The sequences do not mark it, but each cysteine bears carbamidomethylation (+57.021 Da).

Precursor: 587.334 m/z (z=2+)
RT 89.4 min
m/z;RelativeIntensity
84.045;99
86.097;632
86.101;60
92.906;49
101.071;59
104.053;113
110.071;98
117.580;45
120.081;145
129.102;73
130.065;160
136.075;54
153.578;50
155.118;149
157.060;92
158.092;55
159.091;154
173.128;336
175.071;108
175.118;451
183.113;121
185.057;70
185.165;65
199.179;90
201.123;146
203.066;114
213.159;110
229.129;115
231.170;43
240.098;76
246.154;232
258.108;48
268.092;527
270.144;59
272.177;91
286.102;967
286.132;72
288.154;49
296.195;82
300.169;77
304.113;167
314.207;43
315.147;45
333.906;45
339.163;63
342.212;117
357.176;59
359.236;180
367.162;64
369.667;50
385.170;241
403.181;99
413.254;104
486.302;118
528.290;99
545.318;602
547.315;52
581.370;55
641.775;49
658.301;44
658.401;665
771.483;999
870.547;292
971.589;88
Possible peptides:
1. DSTVLLWLAR, secure
Molecular formula: C54H88N14O15
Backbone bonds with an ion: 8 of 9
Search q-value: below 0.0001
From protein: Sulfate adenylyltransferase subunit 2 (cysD, A0A0K2GFP1)
Residues: 34-43
Residues the ladder does not order: D1-S2
What each peak is: 175.118: y1 +R | 246.154: y2 +A | 359.236: y3 +L | 545.318: y4 +W | 658.401: y5 +L | 771.483: y6 +L | 870.547: y7 +V | 971.589: y8 +T | 486.302: y8^2+ | 203.066: b2 +DS | 304.113: b3 +T | 403.181: b4 +V | 158.092: y1-NH3 | 229.129: y2-NH3 | 342.212: y3-NH3 | 528.290: y4-NH3 | 185.057: b2-H2O | 286.102: b3-H2O | 385.170: b4-H2O | 175.071: a2 | 173.128: internal TV-CO | 183.113: internal TV-H2O | 185.165: internal VL-CO | 201.123: internal TV | 213.159: internal VL | 270.144: internal STV-H2O | 272.177: internal LW-CO | 288.154: internal STV | 296.195: internal TVL-H2O | 300.169: internal LW | 314.207: internal TVL | 413.254: internal LLW | 86.097: imm(L/I) | 159.091: imm(W)

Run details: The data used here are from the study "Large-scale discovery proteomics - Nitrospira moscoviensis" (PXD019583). The sample comes from Nitrospira moscoviensis. Experimental condition: run type: fraction series; strain: M-1; genome: NZ_CP011801.1; material: cells; medium: NOB mineral salts medium with nitrite; setting: membrane bioreactor, steady state; extract: soluble protein fraction, high pH reversed-phase fractionated; fraction: high pH fraction 8. Proteolysis was carried out with trypsin. Note that the instrument was Q Exactive.